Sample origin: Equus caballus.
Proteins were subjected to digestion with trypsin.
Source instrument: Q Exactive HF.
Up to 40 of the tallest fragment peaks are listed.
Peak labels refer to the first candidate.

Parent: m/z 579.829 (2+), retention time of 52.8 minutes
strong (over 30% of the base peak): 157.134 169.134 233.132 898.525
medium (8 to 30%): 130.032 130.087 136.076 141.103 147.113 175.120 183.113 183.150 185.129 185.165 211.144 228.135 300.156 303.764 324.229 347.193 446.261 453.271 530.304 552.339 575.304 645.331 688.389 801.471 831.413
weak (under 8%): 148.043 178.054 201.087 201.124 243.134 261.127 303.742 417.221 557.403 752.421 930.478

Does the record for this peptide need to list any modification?
Yes, it carries oxidation on M1.

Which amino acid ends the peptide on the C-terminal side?
Lysine (K).

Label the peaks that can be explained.
y(1) = 147.11, y(3) = 347.19, y(4) = 446.26, y(5) = 575.30, y(6) = 688.39, y(7) = 801.47, y(8) = 898.53, b(2) = 261.13, y(1)-17 = 130.09, a(2) = 233.13, int EVA = 300.16, int LPL = 324.23, int PLLE = 453.27, int PLLEV = 552.34

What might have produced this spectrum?
M[+15.9949]LPLLEVAEK
Reliability: high

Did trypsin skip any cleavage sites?
Zero missed sites.

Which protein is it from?
Olfactomedin like 3 (OLFML3, A0A5F5PWX1), residues 42 to 51.

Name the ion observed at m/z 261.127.
m/z 261.127 is assigned as b(2), that is, the first 2 residues (ML), charge 1+.